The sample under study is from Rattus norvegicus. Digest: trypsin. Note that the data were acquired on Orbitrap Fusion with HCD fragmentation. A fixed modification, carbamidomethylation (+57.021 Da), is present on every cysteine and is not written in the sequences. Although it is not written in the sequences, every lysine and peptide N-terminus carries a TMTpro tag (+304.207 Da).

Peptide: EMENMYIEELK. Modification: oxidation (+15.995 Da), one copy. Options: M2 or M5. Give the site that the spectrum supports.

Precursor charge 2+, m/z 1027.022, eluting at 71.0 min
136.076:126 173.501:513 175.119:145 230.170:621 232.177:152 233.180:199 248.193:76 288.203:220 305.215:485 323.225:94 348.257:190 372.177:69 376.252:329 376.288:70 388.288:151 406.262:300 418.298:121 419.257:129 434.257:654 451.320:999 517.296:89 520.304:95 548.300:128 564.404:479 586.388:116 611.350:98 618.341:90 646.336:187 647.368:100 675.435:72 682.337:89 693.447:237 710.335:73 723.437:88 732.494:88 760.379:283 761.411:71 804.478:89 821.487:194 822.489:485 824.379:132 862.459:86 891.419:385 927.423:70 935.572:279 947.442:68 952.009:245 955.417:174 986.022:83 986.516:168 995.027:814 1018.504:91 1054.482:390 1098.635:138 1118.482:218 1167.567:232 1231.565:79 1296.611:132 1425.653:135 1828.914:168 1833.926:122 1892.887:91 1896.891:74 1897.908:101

The ions b3 at 710.335 and b4 at 824.379 fit M2 and not M5. M2 is the site: EM[+15.9949]ENMYIEELK.

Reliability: 99%
Fragment ions:
y1 +K: 451.32
y2 +L: 564.40
y3 +E: 693.45
y4 +E: 822.49
y5 +I: 935.57
y6 +Y: 1098.64
b1 +E: 434.26
b3 +M[+15.9949]E: 710.34
b4 +N: 824.38
b5 +M: 955.42
b6 +Y: 1118.48
b7 +I: 1231.57
y3-H2O: 675.44
y4-H2O: 804.48
b2-CH4SO: 517.30
b3-CH4SO: 646.34
b4-CH4SO: 760.38
b5-CH4SO: 891.42
b6-CH4SO: 1054.48
b7-CH4SO: 1167.57
b8-CH4SO: 1296.61
b9-CH4SO: 1425.65
a1: 406.26
a3: 682.34
a5: 927.42
precursor-CH4SO++: 995.03
precursor-NH3++: 1018.50
internal IEE: 372.18
immonium Y: 136.08
tag ion: 305.22